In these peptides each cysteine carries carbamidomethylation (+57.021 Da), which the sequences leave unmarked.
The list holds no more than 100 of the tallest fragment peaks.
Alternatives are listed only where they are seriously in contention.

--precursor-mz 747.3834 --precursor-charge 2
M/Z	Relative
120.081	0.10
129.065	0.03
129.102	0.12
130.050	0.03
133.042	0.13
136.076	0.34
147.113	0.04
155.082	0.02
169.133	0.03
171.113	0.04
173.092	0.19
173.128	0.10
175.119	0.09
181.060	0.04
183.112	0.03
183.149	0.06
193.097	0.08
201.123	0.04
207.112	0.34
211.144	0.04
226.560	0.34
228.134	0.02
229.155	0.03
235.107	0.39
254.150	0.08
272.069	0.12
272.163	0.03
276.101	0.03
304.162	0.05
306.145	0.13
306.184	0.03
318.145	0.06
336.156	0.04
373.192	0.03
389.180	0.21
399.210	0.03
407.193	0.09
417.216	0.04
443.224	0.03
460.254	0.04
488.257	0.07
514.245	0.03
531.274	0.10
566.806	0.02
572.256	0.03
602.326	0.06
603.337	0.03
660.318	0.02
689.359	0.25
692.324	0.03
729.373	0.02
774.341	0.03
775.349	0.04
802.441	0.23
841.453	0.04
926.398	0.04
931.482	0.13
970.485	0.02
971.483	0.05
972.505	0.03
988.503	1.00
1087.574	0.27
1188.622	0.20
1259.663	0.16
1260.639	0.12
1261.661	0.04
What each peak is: 304.16 = y2; 602.33 = y5; 689.36 = y6; 802.44 = y7; 931.48 = y8; 988.50 = y9; 1087.57 = y10; 1188.62 = y11; 1259.66 = y12; 235.11 = b2; 306.15 = b3; 407.19 = b4; 692.32 = b7; 130.05 = y1-H2O; 971.48 = y9-NH3; 389.18 = b4-H2O; 207.11 = a2; 155.08 = internal AT-H2O; 173.09 = internal AT; 173.13 = internal TV-CO; 183.11 = internal TV-H2O; 201.12 = internal TV; 254.15 = internal ATV-H2O; 272.16 = internal ATV; 318.15 = internal YAT-H2O; 336.16 = internal YAT; 136.08 = imm. Y
Assignment: AYATVGEISNALRE
Conf.: 0.99
Calculated monoisotopic mass: 1492.7522 Da
Share of listed intensity explained: 67%
Bonds covered: 9 of 13
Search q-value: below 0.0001
Protein: methylmalonyl-CoA mutase (Ferpe_2025, H9UEX9)
Residues: 530-543
Organism: Fervidobacterium pennivorans
Peptide ends: one end was not made by the enzyme
Order taken from the database: A1-Y2, N10-L12, R13-E14

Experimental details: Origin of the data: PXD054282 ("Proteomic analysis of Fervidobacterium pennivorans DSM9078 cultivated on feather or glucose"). Material from Fervidobacterium pennivorans DSM 9078 was analysed. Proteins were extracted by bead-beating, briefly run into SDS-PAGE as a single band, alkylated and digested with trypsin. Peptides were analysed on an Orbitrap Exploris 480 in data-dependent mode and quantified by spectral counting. Recorded for this sample: strain: DSM 9078; genome: CP003260. For digestion, trypsin was used. The experiment used Orbitrap Exploris 480 as its mass spectrometer.